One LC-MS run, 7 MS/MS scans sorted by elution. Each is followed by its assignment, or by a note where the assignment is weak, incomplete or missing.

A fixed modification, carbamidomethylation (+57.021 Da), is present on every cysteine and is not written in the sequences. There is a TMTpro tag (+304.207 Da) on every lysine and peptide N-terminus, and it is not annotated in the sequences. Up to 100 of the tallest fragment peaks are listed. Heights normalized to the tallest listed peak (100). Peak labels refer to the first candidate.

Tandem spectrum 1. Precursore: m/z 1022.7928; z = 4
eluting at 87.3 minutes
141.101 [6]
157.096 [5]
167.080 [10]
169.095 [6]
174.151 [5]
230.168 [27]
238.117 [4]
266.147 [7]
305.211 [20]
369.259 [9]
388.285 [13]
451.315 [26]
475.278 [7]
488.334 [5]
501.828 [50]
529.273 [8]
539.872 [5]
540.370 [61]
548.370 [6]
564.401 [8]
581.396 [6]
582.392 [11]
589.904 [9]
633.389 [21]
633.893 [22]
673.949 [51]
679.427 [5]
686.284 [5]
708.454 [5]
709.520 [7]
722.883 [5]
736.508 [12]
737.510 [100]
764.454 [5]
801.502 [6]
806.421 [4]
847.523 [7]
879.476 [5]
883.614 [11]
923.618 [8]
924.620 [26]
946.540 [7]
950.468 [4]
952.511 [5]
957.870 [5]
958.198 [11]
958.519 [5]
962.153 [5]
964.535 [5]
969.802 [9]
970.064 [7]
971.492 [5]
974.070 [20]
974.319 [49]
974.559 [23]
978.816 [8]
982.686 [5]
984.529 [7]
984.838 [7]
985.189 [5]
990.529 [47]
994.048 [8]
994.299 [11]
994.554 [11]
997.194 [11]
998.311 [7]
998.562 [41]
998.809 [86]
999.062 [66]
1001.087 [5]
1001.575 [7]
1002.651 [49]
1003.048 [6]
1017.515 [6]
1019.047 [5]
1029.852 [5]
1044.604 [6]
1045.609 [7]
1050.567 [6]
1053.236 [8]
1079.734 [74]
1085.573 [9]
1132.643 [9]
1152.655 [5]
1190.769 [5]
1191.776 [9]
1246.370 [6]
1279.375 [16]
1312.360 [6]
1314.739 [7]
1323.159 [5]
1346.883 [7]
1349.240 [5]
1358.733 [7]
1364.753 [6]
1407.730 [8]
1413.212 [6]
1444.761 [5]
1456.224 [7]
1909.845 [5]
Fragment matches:
451.32: y1 +K
883.61: y2 +K
982.69: y3 +V
1079.73: y4 +P
540.37: y4²⁺
589.90: y5²⁺ +V
1346.88: y7 +PA
673.95: y7²⁺
737.51: b1 +K
369.26: b1²⁺
1002.65: b4 +PPA
501.83: b4²⁺
581.40: y5-NH3²⁺
708.45: y8-H3PO4²⁺
801.50: y9-H3PO4²⁺
1001.09: y13-H3PO4²⁺
1044.60: y14-H3PO4²⁺
633.39: b7-H3PO4²⁺
879.48: b11-NH3²⁺
946.54: b13-H3PO4²⁺
709.52: a1
998.31: p-H3PO4⁴⁺
266.15: int(PPA)
686.28: int(PPS[Phospho]PVQ)
305.21: cleaved tag
633.89: b7-H3PO4²⁺ isotope
Call: KPPAPPS[Phospho]PVQSQSPSTNWS[Phospho]PAVPVKK
Probability correct: 90%
Also possible: none
Error: -15.5 ppm

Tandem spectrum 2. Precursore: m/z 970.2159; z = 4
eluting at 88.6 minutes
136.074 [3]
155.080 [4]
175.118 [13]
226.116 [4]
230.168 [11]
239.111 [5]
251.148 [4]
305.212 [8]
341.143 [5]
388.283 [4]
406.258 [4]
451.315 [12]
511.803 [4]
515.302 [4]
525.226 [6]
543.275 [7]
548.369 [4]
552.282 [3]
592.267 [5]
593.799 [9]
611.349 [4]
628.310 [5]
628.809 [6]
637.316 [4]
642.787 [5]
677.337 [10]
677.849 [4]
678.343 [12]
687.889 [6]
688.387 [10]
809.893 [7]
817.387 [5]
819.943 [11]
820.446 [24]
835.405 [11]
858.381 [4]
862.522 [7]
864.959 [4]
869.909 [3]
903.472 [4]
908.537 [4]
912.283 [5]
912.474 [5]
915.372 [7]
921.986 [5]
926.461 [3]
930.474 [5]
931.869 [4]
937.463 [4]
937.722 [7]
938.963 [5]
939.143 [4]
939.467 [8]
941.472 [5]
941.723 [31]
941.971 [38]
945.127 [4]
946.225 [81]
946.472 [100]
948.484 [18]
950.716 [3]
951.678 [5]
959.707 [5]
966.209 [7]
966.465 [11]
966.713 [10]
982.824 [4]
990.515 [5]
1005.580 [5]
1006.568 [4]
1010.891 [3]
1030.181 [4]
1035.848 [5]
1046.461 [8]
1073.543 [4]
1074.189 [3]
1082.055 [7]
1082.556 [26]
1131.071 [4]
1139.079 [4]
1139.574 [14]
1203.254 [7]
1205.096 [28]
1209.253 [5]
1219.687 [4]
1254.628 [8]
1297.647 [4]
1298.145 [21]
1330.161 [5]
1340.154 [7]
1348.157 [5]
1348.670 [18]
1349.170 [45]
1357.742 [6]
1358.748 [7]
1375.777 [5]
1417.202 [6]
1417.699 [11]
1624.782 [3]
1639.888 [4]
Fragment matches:
175.12: y1 +R
515.30: y4 +PSR
511.80: y9²⁺
687.89: y13²⁺
819.94: y15²⁺ +TY
941.47: y17²⁺ +QD
1082.06: y20²⁺ +PSP
1139.08: y21²⁺ +N
1297.65: y24²⁺ +SVM
1348.16: y25²⁺ +T
1073.54: y30³⁺
406.26: b1 +T
1046.46: b7
592.27: b8²⁺ +H
642.79: b9²⁺ +T
858.38: b13²⁺
611.35: y5-NH3
908.54: y8-NH3
1005.58: y9-NH3
1357.74: y13-NH3
677.34: b4-H3PO4
835.41: b6-H3PO4
915.37: b6-H2O
948.48: b7-H3PO4
543.28: b8-H3PO4²⁺
593.80: b9-H3PO4²⁺
637.32: b10-H3PO4²⁺
136.07: immonium Y
305.21: cleaved tag
688.39: y13²⁺ isotope
1358.75: y13-NH3 isotope
Call: TS[Phospho]SDSALHTSVMNPSPQDTYPGPTPPSILPSRR
Probability correct: 45%
Also possible: TSS[Phospho]DSALHTSVMNPSPQDTYPGPTPPSILPSRR (40%); TSSDS[Phospho]ALHTSVMNPSPQDTYPGPTPPSILPSRR (5%)
Localization is not certain.
Protein match: CREB-regulated transcription coactivator 2 (CRTC2, Q53ET0)

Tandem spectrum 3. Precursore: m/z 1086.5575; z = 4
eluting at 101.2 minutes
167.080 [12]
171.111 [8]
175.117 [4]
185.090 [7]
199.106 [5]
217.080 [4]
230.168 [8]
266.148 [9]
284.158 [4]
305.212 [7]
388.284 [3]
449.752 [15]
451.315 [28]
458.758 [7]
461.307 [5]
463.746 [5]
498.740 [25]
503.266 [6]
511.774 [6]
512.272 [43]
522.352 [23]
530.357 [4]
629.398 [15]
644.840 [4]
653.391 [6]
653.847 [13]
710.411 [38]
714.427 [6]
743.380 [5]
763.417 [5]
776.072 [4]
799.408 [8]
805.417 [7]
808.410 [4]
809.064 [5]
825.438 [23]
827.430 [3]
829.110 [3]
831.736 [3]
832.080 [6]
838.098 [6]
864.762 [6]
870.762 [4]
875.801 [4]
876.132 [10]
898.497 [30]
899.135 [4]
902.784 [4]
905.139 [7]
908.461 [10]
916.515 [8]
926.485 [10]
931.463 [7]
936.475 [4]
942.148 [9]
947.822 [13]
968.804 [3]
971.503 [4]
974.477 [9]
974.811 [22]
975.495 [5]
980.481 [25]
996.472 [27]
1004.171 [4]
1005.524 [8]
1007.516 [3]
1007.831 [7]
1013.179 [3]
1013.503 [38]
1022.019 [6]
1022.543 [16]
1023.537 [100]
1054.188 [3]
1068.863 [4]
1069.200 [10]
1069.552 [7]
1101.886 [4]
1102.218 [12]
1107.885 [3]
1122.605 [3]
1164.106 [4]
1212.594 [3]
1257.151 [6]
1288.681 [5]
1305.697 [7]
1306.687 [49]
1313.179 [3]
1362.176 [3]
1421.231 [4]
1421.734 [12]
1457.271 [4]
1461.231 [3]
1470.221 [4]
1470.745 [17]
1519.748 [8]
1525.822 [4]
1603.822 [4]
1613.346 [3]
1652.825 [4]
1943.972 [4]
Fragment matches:
451.32: y1 +K
522.35: y2 +A
653.39: y3 +M
710.41: y4 +G
1022.54: y7 +PTN
511.77: y7²⁺
1305.70: y10 +PSV
461.31: b1 +R
996.47: b6
498.74: b6²⁺
1525.82: b8 +PK
763.42: b8²⁺
1212.59: b17²⁺
870.76: b19³⁺ +SV
1362.18: b20²⁺ +L
908.46: b20³⁺
1470.22: b22²⁺ +SE
980.48: b22³⁺
1519.75: b23²⁺ +V
1013.50: b23³⁺
1107.89: b26³⁺ +PSV
1005.52: y7-NH3
503.27: y7-NH3²⁺
1288.68: y10-NH3
644.84: y10-NH3²⁺
1603.82: y13-NH3
629.40: b3-H3PO4
898.50: b6-H3PO4
449.75: b6-H3PO4²⁺
714.43: b8-H3PO4²⁺
1421.23: b22-H3PO4²⁺
1652.83: b26-NH3²⁺
266.15: int(VPS-H2O)
284.16: int(VPS)
305.21: cleaved tag
1421.73: b22-H3PO4²⁺ isotope
Call: RVS[Phospho]GPDPKPGSNCSPAQSVLSEVPSVPTNGMAK
Probability correct: 90%
Also possible: none
Error: -6.1 ppm; Protein match: Ubiquitin-like modifier-activating enzyme 1 (UBA1, P22314)

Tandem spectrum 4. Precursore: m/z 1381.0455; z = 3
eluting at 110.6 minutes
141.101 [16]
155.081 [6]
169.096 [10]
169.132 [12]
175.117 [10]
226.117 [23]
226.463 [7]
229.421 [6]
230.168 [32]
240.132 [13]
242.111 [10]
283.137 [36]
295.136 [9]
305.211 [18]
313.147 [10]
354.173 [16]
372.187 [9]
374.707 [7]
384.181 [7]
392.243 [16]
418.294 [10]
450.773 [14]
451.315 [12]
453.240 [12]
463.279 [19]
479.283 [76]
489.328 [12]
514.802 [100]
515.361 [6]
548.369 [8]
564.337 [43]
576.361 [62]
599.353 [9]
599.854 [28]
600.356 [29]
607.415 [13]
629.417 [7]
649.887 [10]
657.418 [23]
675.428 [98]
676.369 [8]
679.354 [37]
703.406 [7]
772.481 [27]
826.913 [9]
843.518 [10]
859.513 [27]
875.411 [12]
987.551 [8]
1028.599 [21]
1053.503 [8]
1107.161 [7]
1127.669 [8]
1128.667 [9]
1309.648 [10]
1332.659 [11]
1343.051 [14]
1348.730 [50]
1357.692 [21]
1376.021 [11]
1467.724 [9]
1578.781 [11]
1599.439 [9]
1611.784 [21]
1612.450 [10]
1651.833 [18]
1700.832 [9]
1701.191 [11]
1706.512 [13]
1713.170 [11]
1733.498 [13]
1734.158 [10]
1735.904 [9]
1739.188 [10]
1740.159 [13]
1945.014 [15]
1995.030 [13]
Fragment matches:
451.32: y1 +K
607.42: y2 +R
987.55: y5 +QHD
1357.69: y9
679.35: y9²⁺
875.41: y12²⁺ +PQS[Phospho]
392.24: b1 +S
463.28: b2 +A
576.36: b3 +L
772.48: b5 +PV
859.51: b6 +S
1651.83: y12-H3PO4
548.37: a3
453.24: int(NLPQ)
305.21: cleaved tag
Call: SALPVSPSISSAPVPVEIENLPQS[Phospho]PGTDQHDRK
Probability correct: 65%
Also possible: SALPVS[Phospho]PSISSAPVPVEIENLPQSPGTDQHDRK (20%)
Localization is not certain.
Protein match: Band 4.1-like protein 5 (EPB41L5, Q9HCM4)

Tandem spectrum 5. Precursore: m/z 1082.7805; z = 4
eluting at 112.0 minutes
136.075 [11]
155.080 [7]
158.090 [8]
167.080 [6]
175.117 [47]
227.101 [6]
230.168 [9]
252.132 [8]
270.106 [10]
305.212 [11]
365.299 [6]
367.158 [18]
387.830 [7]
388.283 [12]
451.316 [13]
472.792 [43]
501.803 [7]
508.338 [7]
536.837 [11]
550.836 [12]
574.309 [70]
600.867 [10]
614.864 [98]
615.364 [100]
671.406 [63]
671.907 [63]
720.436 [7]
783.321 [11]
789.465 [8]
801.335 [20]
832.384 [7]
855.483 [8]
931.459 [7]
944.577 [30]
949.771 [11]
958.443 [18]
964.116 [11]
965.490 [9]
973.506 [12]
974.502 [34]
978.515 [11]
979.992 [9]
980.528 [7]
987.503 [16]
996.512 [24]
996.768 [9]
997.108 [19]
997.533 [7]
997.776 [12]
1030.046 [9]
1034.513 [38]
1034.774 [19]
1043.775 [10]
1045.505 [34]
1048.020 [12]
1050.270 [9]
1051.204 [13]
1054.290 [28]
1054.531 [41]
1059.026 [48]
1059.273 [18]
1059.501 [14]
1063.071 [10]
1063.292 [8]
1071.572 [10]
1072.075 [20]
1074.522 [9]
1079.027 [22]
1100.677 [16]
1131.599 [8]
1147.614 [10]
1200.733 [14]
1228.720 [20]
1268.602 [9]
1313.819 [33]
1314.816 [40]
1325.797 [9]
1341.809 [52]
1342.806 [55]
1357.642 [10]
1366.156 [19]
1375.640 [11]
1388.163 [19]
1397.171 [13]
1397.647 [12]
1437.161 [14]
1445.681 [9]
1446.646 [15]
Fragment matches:
175.12: y1 +R
1147.61: y10
574.31: y10²⁺
832.38: y14²⁺
944.58: b6
472.79: b6²⁺
550.84: b8²⁺ +GV
1228.72: b9 +Q
614.86: b9²⁺
1341.81: b10 +L
671.41: b10²⁺
1030.05: b17²⁺
158.09: y1-NH3
1071.57: b18-H3PO4²⁺
1200.73: a9
1313.82: a10
252.13: int(PPG)
270.11: int(PGD)
367.16: int(PPGD)
136.08: immonium Y
305.21: cleaved tag
615.36: b9²⁺ isotope
671.91: b10²⁺ isotope
1072.08: b18-H3PO4²⁺ isotope
1314.82: a10 isotope
1342.81: b10 isotope
Call: RVVLGDGVQLPPGDYSTT[Phospho]PGGTLFSTT[Phospho]PGGTRIIYDR
Probability correct: 30%
Also possible: RVVLGDGVQLPPGDYS[Phospho]TTPGGTLFSTT[Phospho]PGGTRIIYDR (10%); RVVLGDGVQLPPGDYSTT[Phospho]PGGTLFS[Phospho]TTPGGTRIIYDR (10%)
Localization is not certain.

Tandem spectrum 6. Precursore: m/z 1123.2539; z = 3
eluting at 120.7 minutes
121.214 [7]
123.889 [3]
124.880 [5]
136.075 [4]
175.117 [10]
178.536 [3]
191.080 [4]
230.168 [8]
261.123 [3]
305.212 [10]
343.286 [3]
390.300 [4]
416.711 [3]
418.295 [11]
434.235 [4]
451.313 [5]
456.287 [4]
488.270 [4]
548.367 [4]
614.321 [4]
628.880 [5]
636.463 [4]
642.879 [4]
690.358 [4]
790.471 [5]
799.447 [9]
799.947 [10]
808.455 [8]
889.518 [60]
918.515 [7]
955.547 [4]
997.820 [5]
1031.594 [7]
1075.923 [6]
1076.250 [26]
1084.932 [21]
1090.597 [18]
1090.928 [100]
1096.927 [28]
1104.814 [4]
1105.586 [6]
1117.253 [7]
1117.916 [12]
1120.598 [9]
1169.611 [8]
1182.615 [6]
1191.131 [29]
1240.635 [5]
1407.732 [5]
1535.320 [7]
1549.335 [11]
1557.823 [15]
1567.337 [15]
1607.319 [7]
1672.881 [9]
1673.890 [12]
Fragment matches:
175.12: y1 +R
456.29: y4 +PLA
889.52: y9
418.30: b1 +L
918.52: b6
1031.59: b7 +I
642.88: b9²⁺ +PR
808.46: b12²⁺ +PFS
1557.82: y16-H3PO4
799.45: b12-H2O²⁺
799.95: b12-NH3²⁺
1191.13: b20-H3PO4²⁺
1407.73: b25-H3PO4²⁺
390.30: a1
1090.60: p-H3PO4³⁺
1117.25: p-H2O³⁺
434.24: int(PPPAA)
305.21: cleaved tag
Call: LSGINEIPRPFSPPVTSNTS[Phospho]PPPAAPLAR
Probability correct: 60%
Also possible: LSGINEIPRPFS[Phospho]PPVTSNTSPPPAAPLAR (20%); LSGINEIPRPFSPPVTS[Phospho]NTSPPPAAPLAR (5%)
Localization is not certain.
Protein match: F-BAR domain only protein 2 (FCHO2, Q0JRZ9)

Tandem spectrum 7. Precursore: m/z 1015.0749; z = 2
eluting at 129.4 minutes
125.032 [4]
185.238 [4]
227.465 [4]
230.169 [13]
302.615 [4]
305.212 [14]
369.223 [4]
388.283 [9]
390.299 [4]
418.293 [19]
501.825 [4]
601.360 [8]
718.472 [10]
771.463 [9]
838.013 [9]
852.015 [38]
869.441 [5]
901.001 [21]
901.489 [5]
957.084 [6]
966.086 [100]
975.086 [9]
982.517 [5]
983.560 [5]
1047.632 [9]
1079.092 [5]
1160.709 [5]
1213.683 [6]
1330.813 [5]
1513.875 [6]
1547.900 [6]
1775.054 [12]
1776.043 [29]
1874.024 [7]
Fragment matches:
718.47: y4
1047.63: y7 +SLE
1160.71: y8 +I
1330.81: y10 +AV
418.29: b1 +L
869.44: b6
982.52: b7 +I
901.00: b12²⁺
1513.88: y13-H3PO4
601.36: b4-H3PO4
771.46: b6-H3PO4
852.02: b12-H3PO4²⁺
390.30: a1
966.09: p-H3PO4²⁺
305.21: cleaved tag
Call: LGGS[Phospho]AVISLEGKPL
Probability correct: 90%
Also possible: none
Error: -8.1 ppm

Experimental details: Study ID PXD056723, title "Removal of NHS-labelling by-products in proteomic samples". The study's record names Homo sapiens and Bos taurus. The sample: strain: Expi293; material: cell line tryptic peptides; treatment: pooled quench conditions; extract: phosphopeptide enriched (Zr IMAC); pooled channels: Tris, hydroxylamine, methylamine quench. enzyme=trypsin. The instrument in this experiment was Orbitrap Ascend; ions were fragmented by HCD.